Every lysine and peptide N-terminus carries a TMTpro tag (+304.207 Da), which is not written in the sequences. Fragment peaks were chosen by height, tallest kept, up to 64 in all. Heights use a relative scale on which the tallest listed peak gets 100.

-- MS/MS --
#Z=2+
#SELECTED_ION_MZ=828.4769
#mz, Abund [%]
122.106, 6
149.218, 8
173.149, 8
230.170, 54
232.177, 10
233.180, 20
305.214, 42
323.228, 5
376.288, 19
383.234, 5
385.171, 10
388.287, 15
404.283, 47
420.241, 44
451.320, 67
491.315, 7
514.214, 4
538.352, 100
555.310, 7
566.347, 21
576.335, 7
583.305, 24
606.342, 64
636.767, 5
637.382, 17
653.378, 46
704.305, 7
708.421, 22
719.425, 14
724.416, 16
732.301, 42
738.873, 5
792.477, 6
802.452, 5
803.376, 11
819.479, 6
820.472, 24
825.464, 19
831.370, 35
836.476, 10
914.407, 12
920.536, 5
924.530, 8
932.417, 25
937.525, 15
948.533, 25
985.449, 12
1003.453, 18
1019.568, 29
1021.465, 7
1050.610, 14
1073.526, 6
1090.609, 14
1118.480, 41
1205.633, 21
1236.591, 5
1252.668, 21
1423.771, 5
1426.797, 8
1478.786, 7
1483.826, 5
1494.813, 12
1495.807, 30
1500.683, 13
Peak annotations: y1 = 451.320; y2 = 566.347; y3 = 637.382; y4 = 708.421; y5 = 836.476; y6 = 937.525; y7 = 1050.610; y9 = 1252.668; b1 = 404.283; b2 = 491.315; b3 = 606.342; b4 = 719.425; b5 = 820.472; b6 = 948.533; b7 = 1019.568; b8 = 1090.609; b9 = 1205.633; a1 = 376.288; a5 = 792.477; a6 = 920.536; parent-H2O++ = 819.479; cleaved tag = 305.214
ID: VSDLTQAAN[Deamidated]K
Match confidence: near certain, 99%
Modifications: deamidation on N9
Precursor error: +0.3 ppm
Bond coverage: 9 of 9
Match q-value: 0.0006
From protein: Desmin (Des, P31001)
Position in protein: 299-308
Neutral mass: 1654.939 Da

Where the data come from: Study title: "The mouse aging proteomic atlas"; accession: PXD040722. Species sampled: Mus musculus. Sample conditions: strain: C57BL/6J; genotype: wild type; mixed in run: ages 6, 15, 24 and 30 months. Proteolysis: trypsin. What were the spectra measured on? Orbitrap Fusion Lumos.